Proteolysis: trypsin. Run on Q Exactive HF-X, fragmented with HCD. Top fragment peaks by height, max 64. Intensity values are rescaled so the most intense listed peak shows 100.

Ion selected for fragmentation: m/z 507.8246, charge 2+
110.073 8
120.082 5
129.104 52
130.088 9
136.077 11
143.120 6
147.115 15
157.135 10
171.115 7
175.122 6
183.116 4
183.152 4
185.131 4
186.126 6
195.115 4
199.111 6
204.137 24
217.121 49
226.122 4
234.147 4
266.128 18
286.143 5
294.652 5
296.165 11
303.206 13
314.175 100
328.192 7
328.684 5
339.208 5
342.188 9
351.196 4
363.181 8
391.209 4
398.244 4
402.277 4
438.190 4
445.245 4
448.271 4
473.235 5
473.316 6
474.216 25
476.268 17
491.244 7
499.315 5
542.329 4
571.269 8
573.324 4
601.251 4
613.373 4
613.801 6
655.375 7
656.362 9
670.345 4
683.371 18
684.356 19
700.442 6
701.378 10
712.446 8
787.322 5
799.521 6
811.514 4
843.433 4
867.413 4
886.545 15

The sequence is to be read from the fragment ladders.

Charge 2+ and m/z 507.8246 put the neutral mass of the precursor at 1013.635 Da.

Beginning at water plus a proton (19.018), read the y ions from the C-terminus:
y1 147.115: +128.097 = K
y2 204.137: +57.022 = G
y3 303.206: +99.069 = V
y4 402.277: +99.071 = V
y5 473.316: +71.039 = A
y7 700.442: +227.126 = maybe A + R, or L/I + N, or Q + V; order not shown
y8 799.521: +99.079 = V
y9 886.545: +87.024 = S
Last y -> MH+ (whole peptide): 128.10 = K

b ions in order from the N-terminus, measured from a proton (1.007):
b? 613.373: +612.366 = a gap that this step does not resolve
b? 712.446: +99.073 = V
b? 811.514: +99.068 = V
Delta (MH+ - H2O - last b): 185.12 = maybe G + K; order not shown

Result: KSV[227.126 Da]AVVGK, incomplete where a mass is shown.

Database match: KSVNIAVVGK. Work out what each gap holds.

227.126 = NI (calculated 227.127)
Calculated mass 1013.623 Da; observed 1013.635 Da.

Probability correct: 99%
Labelled peaks: 129.10 y1-H2O; 204.14 y2; 886.55 y9; 147.12 y1; 303.21 y3; 130.09 y1-NH3; 712.45 b7; 199.11 b2-NH3; 186.13 y2-H2O; 473.32 y5; 799.52 y8; 700.44 y7; 499.32 parent-NH3++; 613.37 b6; 402.28 y4; 811.51 b8